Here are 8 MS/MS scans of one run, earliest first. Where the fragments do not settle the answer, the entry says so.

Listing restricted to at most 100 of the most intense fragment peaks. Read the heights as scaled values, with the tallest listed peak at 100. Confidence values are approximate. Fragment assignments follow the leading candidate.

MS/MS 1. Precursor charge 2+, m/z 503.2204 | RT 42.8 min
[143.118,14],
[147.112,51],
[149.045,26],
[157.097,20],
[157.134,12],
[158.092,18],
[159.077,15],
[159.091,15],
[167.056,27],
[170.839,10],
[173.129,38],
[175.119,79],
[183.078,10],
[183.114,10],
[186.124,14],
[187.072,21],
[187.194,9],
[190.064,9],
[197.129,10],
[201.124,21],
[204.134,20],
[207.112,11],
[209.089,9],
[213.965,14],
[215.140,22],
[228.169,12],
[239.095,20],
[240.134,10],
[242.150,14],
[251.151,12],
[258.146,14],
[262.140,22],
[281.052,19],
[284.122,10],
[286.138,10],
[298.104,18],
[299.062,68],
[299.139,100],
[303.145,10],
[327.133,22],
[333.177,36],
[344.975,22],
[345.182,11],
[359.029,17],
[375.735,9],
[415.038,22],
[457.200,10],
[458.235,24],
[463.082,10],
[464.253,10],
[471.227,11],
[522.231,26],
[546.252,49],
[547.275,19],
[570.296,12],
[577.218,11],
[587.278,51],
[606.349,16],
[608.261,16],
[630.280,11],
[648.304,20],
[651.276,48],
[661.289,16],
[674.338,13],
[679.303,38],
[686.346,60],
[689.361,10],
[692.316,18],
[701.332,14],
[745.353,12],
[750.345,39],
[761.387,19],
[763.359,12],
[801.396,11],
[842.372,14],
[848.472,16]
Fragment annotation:
m/z 147.112: y(1)+
m/z 159.091: imm W
m/z 262.140: y(2)+
m/z 299.139: a(2)+
m/z 327.133: b(2)+
m/z 333.177: y(3)+
m/z 608.261: y(5)+
m/z 661.289: y(6)-H2O+
m/z 679.303: y(6)+
m/z 842.372: y(7)+
First choice: YYAGW[Dioxidation]ADK - 0.90
Chemical formula: C47H60N10O15
Observed mass: 1004.426 Da

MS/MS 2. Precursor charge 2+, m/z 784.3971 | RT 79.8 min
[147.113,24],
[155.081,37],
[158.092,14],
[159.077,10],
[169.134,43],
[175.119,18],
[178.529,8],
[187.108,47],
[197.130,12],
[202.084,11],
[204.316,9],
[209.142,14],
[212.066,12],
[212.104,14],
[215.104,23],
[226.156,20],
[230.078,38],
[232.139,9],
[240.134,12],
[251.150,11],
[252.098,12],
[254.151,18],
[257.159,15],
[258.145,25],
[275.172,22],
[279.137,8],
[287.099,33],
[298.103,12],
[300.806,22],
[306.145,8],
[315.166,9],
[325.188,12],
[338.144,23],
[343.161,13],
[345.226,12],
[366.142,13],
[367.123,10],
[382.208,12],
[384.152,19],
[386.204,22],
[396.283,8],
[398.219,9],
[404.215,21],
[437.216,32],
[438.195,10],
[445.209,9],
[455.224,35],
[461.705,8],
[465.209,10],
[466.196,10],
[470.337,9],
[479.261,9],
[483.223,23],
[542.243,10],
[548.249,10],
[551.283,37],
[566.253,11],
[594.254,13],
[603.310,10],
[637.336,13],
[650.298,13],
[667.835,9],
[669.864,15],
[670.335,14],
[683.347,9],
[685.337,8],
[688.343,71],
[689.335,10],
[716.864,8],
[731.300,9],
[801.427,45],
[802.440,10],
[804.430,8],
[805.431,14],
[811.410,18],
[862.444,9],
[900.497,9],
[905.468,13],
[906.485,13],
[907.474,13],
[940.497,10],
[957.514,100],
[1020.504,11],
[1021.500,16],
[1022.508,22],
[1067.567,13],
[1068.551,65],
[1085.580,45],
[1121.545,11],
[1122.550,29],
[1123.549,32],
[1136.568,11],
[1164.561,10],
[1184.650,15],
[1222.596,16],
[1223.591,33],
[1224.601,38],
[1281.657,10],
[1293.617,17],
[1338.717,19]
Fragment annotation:
m/z 147.113: y(1)+
m/z 155.081: internal GP
m/z 169.134: internal PV-CO
m/z 197.130: internal PV
m/z 202.084: a(2)+
m/z 212.066: b(2)-H2O+
m/z 230.078: b(2)+
m/z 251.150: internal IH
m/z 254.151: internal GPV
m/z 257.159: y(2)-H2O+
m/z 258.145: y(2)-NH3+
m/z 275.172: y(2)+
m/z 287.099: b(3)+
m/z 325.188: internal PVQ
m/z 366.142: b(4)-H2O+
m/z 382.208: internal GPVQ
m/z 384.152: b(4)+
m/z 386.204: y(3)-H2O+
m/z 398.219: internal IHF
m/z 404.215: y(3)+
m/z 455.224: a(5)+
m/z 465.209: b(5)-H2O+
m/z 479.261: y(8)++
m/z 483.223: b(5)+
m/z 551.283: y(4)+
m/z 594.254: b(6)-NH3+
m/z 669.864: y(12)++
m/z 670.335: y(5)-H2O+
m/z 688.343: y(5)+
m/z 801.427: y(6)+
m/z 862.444: b(9)-H2O+
m/z 900.497: y(7)+
m/z 940.497: y(8)-NH3+
m/z 957.514: y(8)+
m/z 1067.567: y(9)-H2O+
m/z 1068.551: y(9)-NH3+
m/z 1085.580: y(9)+
m/z 1184.650: y(10)+
m/z 1293.617: b(12)+
m/z 1338.717: y(12)+
First choice: GD[Carbamidomethyl]GPVQGVIHFEQK - 0.40; else [Carbamidomethyl]-GDGPVQGVIHFEQK - 0.30; else another sequence or form - 0.30
Observed mass: 1566.780 Da

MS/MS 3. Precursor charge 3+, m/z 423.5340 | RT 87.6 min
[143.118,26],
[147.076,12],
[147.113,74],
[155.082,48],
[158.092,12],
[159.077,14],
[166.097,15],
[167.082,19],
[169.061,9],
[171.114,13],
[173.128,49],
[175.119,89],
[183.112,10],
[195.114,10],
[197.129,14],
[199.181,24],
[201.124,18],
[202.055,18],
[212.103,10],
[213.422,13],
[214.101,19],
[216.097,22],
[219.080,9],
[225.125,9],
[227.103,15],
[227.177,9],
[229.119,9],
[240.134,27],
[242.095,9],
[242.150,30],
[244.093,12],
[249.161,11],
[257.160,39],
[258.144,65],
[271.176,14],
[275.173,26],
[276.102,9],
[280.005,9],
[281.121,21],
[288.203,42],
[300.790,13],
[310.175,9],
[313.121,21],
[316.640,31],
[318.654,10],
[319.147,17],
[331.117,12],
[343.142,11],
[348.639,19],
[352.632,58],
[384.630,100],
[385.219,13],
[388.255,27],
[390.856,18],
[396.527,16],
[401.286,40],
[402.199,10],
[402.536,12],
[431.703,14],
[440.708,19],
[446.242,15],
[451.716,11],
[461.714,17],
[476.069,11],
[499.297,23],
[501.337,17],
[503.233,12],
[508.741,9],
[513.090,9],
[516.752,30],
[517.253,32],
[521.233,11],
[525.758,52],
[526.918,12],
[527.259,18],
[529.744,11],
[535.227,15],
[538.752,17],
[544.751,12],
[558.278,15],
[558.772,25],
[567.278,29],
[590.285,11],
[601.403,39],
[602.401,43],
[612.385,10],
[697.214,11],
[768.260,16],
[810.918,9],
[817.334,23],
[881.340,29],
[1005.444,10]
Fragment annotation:
m/z 147.113: y(1)+
m/z 155.082: b(2)-CH4SO+
m/z 212.103: b(3)-CH4SO+
m/z 219.080: b(2)+
m/z 257.160: y(2)-H2O+
m/z 258.144: y(2)-NH3+
m/z 275.173: y(2)+
m/z 276.102: b(3)+
m/z 388.255: y(3)+
m/z 402.199: precursor-CH4SO+++
m/z 402.536: precursor-CH4SO+++ isotope
m/z 431.703: y(7)-H2O++
m/z 440.708: y(7)++
m/z 501.337: y(4)+
m/z 516.752: y(9)-H2O++
m/z 517.253: y(9)-NH3++
m/z 525.758: y(9)++
m/z 768.260: b(7)+
m/z 881.340: b(8)+
First choice: AM[Oxidation]GLPEDLIQK plus a calcium ion in place of two protons (+37.947 Da), site not determined - 0.90
Observed mass: 1267.580 Da

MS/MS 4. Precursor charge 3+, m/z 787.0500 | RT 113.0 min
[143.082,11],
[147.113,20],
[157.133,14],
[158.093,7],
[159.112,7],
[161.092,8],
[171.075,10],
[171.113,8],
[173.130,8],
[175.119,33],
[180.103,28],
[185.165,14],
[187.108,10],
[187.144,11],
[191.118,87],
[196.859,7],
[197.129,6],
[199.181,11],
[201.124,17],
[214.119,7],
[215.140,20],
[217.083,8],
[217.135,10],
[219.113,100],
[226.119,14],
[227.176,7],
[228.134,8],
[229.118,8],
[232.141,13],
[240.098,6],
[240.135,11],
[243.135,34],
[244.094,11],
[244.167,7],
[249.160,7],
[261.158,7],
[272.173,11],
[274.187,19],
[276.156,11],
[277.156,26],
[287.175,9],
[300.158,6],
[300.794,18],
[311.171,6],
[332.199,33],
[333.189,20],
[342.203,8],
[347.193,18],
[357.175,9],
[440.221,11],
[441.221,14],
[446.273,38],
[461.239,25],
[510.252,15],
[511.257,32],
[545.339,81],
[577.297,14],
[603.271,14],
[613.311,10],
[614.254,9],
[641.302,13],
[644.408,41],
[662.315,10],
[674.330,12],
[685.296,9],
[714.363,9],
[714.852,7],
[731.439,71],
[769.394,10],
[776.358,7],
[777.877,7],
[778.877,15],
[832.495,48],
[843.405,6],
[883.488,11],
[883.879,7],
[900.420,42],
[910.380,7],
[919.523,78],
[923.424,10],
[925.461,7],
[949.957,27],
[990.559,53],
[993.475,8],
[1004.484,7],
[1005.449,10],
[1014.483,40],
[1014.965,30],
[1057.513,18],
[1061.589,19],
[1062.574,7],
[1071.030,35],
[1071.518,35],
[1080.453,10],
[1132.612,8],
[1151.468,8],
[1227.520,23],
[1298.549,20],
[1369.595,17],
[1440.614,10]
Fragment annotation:
m/z 143.082: internal AA
m/z 158.093: y(1)-NH3+
m/z 159.112: internal SV-CO
m/z 175.119: y(1)+
m/z 187.108: internal SV
m/z 187.144: internal IT-CO
m/z 191.118: a(2)+
m/z 197.129: internal IT-H2O
m/z 201.124: internal EV-CO
m/z 214.119: internal VN
m/z 215.140: internal IT
m/z 219.113: b(2)+
m/z 229.118: internal EV
m/z 232.141: y(2)+
m/z 243.135: internal LE
m/z 244.094: internal NE
m/z 261.158: internal FL
m/z 332.199: b(3)+
m/z 333.189: y(3)+
m/z 342.203: internal LEV
m/z 446.273: y(4)+
m/z 461.239: b(4)+
m/z 545.339: y(5)+
m/z 644.408: y(6)+
m/z 714.363: y(15)++
m/z 731.439: y(7)+
m/z 778.877: y(16)++
m/z 832.495: y(8)+
m/z 843.405: y(17)++
m/z 900.420: y(18)++
m/z 919.523: y(9)+
m/z 949.957: y(19)++
m/z 990.559: y(10)+
m/z 1014.483: y(20)++
m/z 1061.589: y(11)+
m/z 1071.030: y(21)++
m/z 1132.612: y(12)+
m/z 1227.520: b(11)+
m/z 1298.549: b(12)+
m/z 1369.595: b(13)+
m/z 1440.614: b(14)+
First choice: AFLEVNEEGSEAAASTSVVITGR and a sodium ion in place of a proton (+21.982 Da), position not fixed by the fragments - 0.90
Observed mass: 2358.128 Da

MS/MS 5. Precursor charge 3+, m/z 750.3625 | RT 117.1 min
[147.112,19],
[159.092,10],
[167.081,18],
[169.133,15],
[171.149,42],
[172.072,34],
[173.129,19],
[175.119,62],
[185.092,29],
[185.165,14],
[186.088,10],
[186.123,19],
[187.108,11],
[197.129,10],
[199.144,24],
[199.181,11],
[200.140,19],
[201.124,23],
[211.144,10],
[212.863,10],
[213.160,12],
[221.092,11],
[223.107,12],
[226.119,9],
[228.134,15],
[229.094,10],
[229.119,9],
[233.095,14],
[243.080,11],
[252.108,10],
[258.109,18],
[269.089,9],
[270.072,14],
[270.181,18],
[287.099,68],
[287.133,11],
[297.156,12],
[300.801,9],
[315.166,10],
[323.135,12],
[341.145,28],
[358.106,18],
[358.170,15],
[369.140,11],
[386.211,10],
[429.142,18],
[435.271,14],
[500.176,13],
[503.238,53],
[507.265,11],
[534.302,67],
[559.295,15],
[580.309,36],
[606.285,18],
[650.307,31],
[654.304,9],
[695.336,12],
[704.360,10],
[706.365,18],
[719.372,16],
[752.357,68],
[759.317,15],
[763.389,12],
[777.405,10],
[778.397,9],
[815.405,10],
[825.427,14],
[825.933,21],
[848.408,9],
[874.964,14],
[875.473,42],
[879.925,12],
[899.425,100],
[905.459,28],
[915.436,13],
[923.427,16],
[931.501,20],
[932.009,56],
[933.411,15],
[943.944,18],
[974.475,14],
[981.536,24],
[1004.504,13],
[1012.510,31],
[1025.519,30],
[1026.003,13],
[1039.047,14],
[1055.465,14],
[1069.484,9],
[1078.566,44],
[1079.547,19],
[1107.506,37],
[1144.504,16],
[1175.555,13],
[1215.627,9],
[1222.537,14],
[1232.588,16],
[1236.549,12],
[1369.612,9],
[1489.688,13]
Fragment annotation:
m/z 175.119: y(1)+
m/z 233.095: a(2)+
m/z 243.080: b(2)-H2O+
m/z 258.109: internal DAA
m/z 287.133: y(2)-NH3+
m/z 358.106: b(3)-H2O+
m/z 429.142: b(4)-H2O+
m/z 500.176: b(5)-H2O+
m/z 580.309: y(4)+
m/z 695.336: y(5)+
m/z 752.357: y(6)+
m/z 899.425: y(7)+
m/z 1012.510: y(8)+
m/z 1232.588: y(10)+
m/z 1236.549: b(11)+
m/z 1489.688: y(12)+
First choice: EMDAALKEQGYIFGDYIER at M+1 - 0.99
Chemical formula: C100H150N24O33S
Observed mass: 2248.066 Da (M+1 peak)

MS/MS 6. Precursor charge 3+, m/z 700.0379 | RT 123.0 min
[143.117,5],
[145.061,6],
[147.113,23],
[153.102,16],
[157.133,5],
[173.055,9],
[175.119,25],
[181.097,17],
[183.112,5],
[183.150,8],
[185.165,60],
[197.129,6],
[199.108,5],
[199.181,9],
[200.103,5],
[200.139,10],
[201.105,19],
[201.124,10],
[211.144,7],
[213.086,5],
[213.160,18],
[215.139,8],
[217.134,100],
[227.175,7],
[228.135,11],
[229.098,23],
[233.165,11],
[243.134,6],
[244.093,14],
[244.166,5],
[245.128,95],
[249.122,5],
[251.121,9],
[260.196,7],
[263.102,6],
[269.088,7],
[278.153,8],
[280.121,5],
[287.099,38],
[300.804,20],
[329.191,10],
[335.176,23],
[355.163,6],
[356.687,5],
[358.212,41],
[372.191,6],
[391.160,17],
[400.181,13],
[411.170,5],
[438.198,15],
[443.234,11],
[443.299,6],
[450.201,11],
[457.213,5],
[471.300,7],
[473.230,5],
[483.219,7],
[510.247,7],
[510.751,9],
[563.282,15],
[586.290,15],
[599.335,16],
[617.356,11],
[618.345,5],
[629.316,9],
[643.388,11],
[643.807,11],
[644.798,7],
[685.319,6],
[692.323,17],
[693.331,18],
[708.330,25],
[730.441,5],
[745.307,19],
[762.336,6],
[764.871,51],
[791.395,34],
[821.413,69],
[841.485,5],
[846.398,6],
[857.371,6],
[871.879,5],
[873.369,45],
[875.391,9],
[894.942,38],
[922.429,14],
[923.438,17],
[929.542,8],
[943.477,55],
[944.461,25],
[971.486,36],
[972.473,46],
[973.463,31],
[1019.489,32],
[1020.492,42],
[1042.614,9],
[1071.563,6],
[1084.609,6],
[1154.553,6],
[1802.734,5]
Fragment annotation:
m/z 175.119: y(1)+
m/z 185.165: a(2)+
m/z 213.160: b(2)+
m/z 329.191: y(3)+
m/z 358.212: internal PFL
m/z 443.234: y(4)+
m/z 471.300: internal PFLL
m/z 586.290: y(10)++
m/z 599.335: y(5)+
m/z 629.316: y(16)+++
m/z 643.807: y(11)++
m/z 708.330: y(12)++
m/z 764.871: y(13)++
m/z 821.413: y(14)++
m/z 894.942: y(15)++
m/z 943.477: y(16)++
m/z 1154.553: y(10)-NH3+
First choice: LVPFLLEDTENLDRNPGR - 0.99
Chemical formula: C92H148N26O30
Observed mass: 2097.092 Da

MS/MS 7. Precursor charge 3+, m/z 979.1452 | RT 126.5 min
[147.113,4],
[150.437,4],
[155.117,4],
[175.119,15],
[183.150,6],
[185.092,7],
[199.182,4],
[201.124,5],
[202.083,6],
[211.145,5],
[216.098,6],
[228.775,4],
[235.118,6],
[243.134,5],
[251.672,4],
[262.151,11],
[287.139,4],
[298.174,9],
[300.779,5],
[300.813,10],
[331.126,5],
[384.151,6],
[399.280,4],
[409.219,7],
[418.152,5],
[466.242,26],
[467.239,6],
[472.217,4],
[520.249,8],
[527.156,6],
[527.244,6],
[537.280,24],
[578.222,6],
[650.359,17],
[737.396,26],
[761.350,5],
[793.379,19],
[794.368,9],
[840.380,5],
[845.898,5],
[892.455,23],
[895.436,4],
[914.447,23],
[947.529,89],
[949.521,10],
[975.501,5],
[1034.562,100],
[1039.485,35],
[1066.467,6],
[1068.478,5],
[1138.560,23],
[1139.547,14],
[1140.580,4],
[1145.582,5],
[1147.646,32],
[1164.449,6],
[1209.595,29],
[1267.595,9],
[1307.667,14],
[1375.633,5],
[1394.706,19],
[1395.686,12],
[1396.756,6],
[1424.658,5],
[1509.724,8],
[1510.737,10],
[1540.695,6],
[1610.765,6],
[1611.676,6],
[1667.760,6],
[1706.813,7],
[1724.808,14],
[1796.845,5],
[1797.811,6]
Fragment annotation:
m/z 175.119: y(1)+
m/z 183.150: internal PL-CO
m/z 185.092: internal SP
m/z 199.182: a(2)+
m/z 201.124: internal IS
m/z 211.145: internal PL
m/z 216.098: internal GGT
m/z 262.151: y(2)+
m/z 298.174: internal ISP
m/z 331.126: internal GGTD
m/z 409.219: y(3)+
m/z 466.242: y(4)+
m/z 520.249: b(10)++
m/z 537.280: y(5)+
m/z 650.359: y(6)+
m/z 737.396: y(7)+
m/z 761.350: b(16)-H2O++
m/z 793.379: b(8)+
m/z 892.455: b(9)+
m/z 947.529: y(9)+
m/z 1034.562: y(10)+
m/z 1039.485: b(10)+
m/z 1138.560: b(11)+
m/z 1147.646: y(11)+
m/z 1209.595: b(12)+
m/z 1307.667: y(12)+
m/z 1394.706: y(13)+
m/z 1424.658: b(15)+
m/z 1509.724: y(14)+
m/z 1510.737: y(14)+ isotope
m/z 1610.765: y(15)+
m/z 1706.813: y(17)-H2O+
m/z 1724.808: y(17)+
First choice: LIAHGDADVM[Oxidation]VAGGTDSC[Carbamidomethyl]ISPLSLAGFSR at M+2 - 0.99
Chemical formula: C124H201N35O43S2
Observed mass: 2934.414 Da (M+2 peak)

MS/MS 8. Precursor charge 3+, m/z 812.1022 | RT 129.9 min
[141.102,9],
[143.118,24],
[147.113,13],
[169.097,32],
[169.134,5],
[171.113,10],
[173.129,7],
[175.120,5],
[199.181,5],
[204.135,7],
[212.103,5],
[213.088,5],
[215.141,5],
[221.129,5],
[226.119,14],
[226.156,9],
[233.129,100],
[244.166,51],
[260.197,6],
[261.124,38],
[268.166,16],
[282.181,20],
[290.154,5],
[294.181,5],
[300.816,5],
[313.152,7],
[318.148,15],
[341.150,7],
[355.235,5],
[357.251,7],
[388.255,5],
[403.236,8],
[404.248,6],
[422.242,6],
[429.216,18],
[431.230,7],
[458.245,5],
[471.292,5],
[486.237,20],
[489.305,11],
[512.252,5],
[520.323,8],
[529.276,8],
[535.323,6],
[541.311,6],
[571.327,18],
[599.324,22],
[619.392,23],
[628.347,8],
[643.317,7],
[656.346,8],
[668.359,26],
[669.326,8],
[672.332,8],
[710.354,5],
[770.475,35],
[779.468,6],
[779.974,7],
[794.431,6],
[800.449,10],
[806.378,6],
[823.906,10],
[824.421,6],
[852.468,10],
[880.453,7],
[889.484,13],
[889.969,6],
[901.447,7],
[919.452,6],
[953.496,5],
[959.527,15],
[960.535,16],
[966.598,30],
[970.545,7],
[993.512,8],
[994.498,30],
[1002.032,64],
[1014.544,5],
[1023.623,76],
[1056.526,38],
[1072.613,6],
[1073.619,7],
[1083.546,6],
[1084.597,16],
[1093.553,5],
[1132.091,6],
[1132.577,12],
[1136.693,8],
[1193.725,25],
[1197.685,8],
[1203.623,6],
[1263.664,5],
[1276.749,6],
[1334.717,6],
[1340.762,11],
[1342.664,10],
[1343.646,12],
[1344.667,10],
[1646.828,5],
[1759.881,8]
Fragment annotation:
m/z 143.118: a(2)+
m/z 147.113: y(1)+
m/z 171.113: b(2)+
m/z 226.156: y(2)-H2O+
m/z 244.166: y(2)+
m/z 268.166: b(3)+
m/z 313.152: internal PQS
m/z 357.251: y(3)+
m/z 403.236: a(4)+
m/z 431.230: b(4)+
m/z 471.292: y(4)+
m/z 486.237: internal PYPQ
m/z 628.347: a(6)+
m/z 656.346: b(6)+
m/z 669.326: internal PQSLQD
m/z 800.449: y(7)+
m/z 889.484: y(16)++
m/z 953.496: y(17)++
m/z 970.545: y(9)+
m/z 993.512: y(18)-NH3++
m/z 1002.032: y(18)++
m/z 1083.546: y(19)++
m/z 1084.597: y(10)+
m/z 1132.091: y(20)++
m/z 1197.685: y(11)+
First choice: GLPYPQSLQDHLNGLSELNLPK at M+1 - 0.99
Chemical formula: C109H173N29O34
Observed mass: 2433.285 Da (M+1 peak)

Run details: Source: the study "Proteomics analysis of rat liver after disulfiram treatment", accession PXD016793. The sample was taken from Rattus norvegicus. Experimental condition: strain: Sprague-Dawley; material: liver; treatment: none (standard diet alone); dose: 0 mg/kg body weight; medium: standard diet; time: 12 weeks. The proteins underwent trypsin digestion. Acquisition details: instrument Q Exactive, fragmentation HCD.